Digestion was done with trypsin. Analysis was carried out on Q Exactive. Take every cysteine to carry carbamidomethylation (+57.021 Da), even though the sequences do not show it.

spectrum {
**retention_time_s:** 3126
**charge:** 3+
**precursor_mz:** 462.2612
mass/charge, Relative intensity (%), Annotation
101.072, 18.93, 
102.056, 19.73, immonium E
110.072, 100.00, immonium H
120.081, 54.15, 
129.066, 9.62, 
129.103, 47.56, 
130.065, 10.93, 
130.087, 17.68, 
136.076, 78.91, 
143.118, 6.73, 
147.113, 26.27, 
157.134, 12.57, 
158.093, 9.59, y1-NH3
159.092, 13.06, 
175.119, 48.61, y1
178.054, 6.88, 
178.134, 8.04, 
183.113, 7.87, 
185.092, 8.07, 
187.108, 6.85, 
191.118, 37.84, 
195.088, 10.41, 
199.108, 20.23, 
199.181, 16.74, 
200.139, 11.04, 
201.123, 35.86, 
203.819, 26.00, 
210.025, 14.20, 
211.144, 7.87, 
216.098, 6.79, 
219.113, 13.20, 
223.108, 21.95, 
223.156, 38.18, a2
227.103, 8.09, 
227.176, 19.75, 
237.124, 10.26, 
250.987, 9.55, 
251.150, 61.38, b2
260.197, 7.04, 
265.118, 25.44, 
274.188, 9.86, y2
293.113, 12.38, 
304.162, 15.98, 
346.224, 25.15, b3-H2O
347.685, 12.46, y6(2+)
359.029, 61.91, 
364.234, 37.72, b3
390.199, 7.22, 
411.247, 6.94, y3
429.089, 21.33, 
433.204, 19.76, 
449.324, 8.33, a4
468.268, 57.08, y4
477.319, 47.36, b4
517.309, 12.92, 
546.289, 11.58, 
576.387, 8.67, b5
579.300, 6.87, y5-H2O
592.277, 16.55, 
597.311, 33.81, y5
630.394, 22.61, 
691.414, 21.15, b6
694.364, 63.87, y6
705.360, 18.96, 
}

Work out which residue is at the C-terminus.
Arginine, written R.

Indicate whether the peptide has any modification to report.
No.

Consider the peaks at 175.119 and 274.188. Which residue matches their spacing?
A difference of 99.069 is observed; it matches valine (V), residue mass 99.068.

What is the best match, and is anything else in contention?
HLLLVDPEGHVR
Reliability: almost certain